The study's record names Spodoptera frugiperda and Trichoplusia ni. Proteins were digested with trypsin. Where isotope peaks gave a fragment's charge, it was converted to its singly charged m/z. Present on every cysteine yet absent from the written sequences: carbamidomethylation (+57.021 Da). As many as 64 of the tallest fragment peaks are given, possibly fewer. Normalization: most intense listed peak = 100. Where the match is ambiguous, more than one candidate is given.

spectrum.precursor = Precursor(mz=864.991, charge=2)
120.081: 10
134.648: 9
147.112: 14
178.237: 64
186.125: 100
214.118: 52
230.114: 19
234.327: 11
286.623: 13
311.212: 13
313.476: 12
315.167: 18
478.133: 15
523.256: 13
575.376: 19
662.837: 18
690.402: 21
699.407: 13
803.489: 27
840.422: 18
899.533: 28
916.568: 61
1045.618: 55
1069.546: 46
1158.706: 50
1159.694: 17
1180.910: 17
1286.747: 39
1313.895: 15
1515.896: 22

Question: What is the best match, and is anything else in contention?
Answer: NVTQQLELIDTTLLK 99%

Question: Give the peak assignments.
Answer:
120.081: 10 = unassigned
134.648: 9 = unassigned
147.112: 14 = y1
178.237: 64 = unassigned
186.125: 100 = a2
214.118: 52 = b2
230.114: 19 = internal TQ
234.327: 11 = unassigned
286.623: 13 = unassigned
311.212: 13 = unassigned
313.476: 12 = unassigned
315.167: 18 = b3
478.133: 15 = unassigned
523.256: 13 = unassigned
575.376: 19 = y5
662.837: 18 = unassigned
690.402: 21 = y6
699.407: 13 = y12-17^2
803.489: 27 = y7
840.422: 18 = unassigned
899.533: 28 = y8-17
916.568: 61 = y8
1045.618: 55 = y9
1069.546: 46 = unassigned
1158.706: 50 = y10
1159.694: 17 = unassigned
1180.910: 17 = unassigned
1286.747: 39 = y11
1313.895: 15 = unassigned
1515.896: 22 = unassigned

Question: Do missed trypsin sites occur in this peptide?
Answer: No.

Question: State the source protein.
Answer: SFRICE_000195 (LOC118281907, A0A2H1VZG8, Spodoptera frugiperda), residues 432 to 446 (not unique: other genes encoding it, 1).

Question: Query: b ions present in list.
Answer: b2 and b3.

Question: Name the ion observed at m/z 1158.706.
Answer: m/z 1158.706 corresponds to y10, i.e. the last 10 residues (LELIDTTLLK), charge 1+.